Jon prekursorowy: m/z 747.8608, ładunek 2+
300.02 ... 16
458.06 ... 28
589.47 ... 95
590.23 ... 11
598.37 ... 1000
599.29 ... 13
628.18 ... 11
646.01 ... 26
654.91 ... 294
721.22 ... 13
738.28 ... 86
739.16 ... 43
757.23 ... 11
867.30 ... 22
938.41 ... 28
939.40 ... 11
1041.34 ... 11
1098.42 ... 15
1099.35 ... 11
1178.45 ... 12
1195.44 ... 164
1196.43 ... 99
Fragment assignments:
y6	738.28
y7	867.30
y8	938.41
y11	1195.44
y11 2+	598.37
y12 2+	654.91
b7	628.18
b8	757.23
y6-NH3	721.22
y11-NH3	1178.45
y11-H2O 2+	589.47
y8 isotope	939.40
y11 isotope	1196.43
Matches:
#1 SVLPGCAEPWNHGK - 0.99
Mods: none | Bonds covered: 5 of 13 | Protein's organism: Homo sapiens | Measured neutral mass: 1493.707 Da | Peptide ends: one end was not made by the enzyme | Residues the ladder does not order: S1-V2, P4-C6, P9-K14

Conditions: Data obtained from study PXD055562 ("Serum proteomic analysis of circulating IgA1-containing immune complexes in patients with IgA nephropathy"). The sample under study is from Homo sapiens. The study asks which serum proteins travel with IgA1 in circulating immune complexes in IgA nephropathy. Serum IgA1 from patients and healthy controls was purified and separated by size exclusion chromatography into three molecular forms: immune complexes, polymeric IgA1 and monomeric IgA1. Each form was proteolytically digested and its proteome profiled by LC-MS. Sample details: material: blood serum; extract: monomeric IgA1 fraction. For digestion, trypsin was used. Measurements were performed with LTQ Orbitrap Velos as the instrument. The fragment scans are low resolution (about ±0.5 m/z).